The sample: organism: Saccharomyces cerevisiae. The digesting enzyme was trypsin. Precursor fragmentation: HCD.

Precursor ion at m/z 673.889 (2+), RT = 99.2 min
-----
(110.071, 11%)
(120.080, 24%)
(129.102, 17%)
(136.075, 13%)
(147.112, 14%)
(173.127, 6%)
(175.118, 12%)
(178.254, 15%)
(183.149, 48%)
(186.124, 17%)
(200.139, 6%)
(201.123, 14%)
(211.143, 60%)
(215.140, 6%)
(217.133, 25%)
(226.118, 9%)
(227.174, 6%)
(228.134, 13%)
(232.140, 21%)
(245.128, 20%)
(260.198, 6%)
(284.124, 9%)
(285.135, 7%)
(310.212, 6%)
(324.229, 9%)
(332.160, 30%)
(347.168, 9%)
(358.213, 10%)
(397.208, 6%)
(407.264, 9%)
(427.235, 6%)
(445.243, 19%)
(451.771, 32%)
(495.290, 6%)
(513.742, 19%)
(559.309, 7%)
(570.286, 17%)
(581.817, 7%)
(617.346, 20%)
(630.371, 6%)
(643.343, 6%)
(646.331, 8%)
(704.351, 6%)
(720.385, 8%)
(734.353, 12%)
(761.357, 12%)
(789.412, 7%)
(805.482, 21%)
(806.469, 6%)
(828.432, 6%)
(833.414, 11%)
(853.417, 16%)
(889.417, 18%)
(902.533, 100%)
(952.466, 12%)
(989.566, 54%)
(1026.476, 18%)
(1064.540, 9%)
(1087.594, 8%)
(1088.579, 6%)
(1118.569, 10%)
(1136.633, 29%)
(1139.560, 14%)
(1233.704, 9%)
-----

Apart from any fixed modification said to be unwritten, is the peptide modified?
No.

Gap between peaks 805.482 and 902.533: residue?
The spacing of 97.051 matches proline (P), whose residue mass is 97.053.

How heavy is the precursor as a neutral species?
1345.763 Da, i.e. (m/z − 1.00728) × 2.

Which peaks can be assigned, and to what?
147.112: y1 +K
260.198: y2 +I
407.264: y3 +F
805.482: y7
902.533: y8 +P
451.771: y8(2+)
989.566: y9 +S
495.290: y9(2+)
1136.633: y10 +F
1233.704: y11 +P
617.346: y11(2+)
211.143: b2 +LP
358.213: b3 +F
445.243: b4 +S
1087.594: b10
129.102: y1-18
427.235: b4-18
183.149: a2
173.127: internal TV-28
201.123: internal TV
217.133: internal PF-28
245.128: internal PF
332.160: internal PFS
397.208: internal PPTT
643.343: internal PPTTVF
120.080: imm(F)

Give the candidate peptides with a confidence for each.
LPFSPPTTVFIK
Confidence: near certain

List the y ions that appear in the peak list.
y1, y2, y3, y7, y8, y9, y10 and y11.

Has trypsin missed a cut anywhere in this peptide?
Zero.

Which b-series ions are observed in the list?
b2, b3, b4 and b10.